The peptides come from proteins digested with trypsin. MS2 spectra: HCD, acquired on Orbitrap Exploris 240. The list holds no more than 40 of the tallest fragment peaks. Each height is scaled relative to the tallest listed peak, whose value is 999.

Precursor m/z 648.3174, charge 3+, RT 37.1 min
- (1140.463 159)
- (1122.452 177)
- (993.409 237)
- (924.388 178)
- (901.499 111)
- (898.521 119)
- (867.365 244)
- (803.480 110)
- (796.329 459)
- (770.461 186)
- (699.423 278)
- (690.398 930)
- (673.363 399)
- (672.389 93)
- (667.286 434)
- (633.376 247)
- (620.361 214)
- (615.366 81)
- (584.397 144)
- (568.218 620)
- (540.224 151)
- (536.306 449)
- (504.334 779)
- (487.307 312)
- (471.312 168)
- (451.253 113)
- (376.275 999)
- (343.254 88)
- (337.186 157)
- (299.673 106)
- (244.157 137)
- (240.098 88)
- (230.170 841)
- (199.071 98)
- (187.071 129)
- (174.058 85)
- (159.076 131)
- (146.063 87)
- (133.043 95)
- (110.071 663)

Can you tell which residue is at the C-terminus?
K = lysine.

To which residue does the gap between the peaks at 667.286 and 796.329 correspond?
The residue matching the gap of 129.043 is glutamate (E), residue mass 129.043.

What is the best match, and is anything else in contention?
[+42.0106]-MEQHVEAGSELGEQK[+229.1629]
Match probability: 99%

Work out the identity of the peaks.
| m/z | ion |
|---|---|
| 110.071 | Imm-H |
| 146.063 | a1 |
| 159.076 | int(GE-CO) |
| 174.058 | b1 |
| 187.071 | int(GE) |
| 230.170 | tag ion |
| 244.157 | y2-NH3++ |
| 337.186 | y4-NH3++ |
| 376.275 | y1 |
| 487.307 | y2-NH3 |
| 504.334 | y2 |
| 540.224 | a4 |
| 568.218 | b4 |
| 615.366 | y3-H2O |
| 633.376 | y3 |
| 667.286 | b5 |
| 672.389 | y4-H2O |
| 690.398 | y4 |
| 796.329 | b6 |
| 803.480 | y5 |
| 867.365 | b7 |
| 924.388 | b8 |
| 993.409 | b9-H2O |
| 1122.452 | b10-H2O |
| 1140.463 | b10 |

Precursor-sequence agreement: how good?
Computed m/z 648.3174, giving -0.1 ppm error.

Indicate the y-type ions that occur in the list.
y1, y2, y3, y4 and y5.